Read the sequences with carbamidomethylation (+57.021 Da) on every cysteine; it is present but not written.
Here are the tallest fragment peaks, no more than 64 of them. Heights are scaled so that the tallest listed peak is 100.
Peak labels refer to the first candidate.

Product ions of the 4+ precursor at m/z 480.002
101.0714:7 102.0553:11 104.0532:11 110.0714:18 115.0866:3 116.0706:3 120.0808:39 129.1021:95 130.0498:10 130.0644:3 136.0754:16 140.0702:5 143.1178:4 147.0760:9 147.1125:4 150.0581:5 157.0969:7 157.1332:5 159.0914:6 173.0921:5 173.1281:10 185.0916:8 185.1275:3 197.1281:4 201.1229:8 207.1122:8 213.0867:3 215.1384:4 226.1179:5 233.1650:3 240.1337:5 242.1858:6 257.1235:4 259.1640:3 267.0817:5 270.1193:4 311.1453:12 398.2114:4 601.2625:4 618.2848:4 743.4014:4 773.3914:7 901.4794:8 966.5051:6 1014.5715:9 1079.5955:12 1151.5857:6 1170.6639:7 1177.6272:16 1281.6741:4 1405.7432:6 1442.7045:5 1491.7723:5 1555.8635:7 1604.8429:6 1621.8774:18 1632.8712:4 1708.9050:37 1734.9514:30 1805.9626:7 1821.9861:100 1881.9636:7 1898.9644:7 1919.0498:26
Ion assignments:
- 270.12: y2 +NH
- 398.21: y3 +K
- 773.39: y6 +DFL
- 901.48: y7 +K
- 1014.57: y8 +L
- 1170.66: y10 +GV
- 1555.86: y13 +KEQ
- 1281.67: y11-17
- 213.09: b2-18
- 601.26: b5-18
- 102.06: a1
- 101.07: immonium Q
- 104.05: immonium M
- 110.07: immonium H
- 120.08: immonium F
Suggested sequence: ETMKEQGVLKDFLKNH
Estimated probability: 90%
Elemental formula: C84H137N23O26S | Intensity explained: 20% | Backbone bonds with an ion: 7 of 15 | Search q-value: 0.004 | Precursor neutral mass: 1915.979 Da | Residues the ladder does not order: E1-M3, K4-Q6, G7-V8, D11-L13, N15-H16

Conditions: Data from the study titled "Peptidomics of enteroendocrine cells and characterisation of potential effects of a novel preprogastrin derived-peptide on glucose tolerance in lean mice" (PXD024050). The biological source of the sample is Mus musculus. Which protease was used? None; the peptides were measured undigested. The instrument was Q Exactive.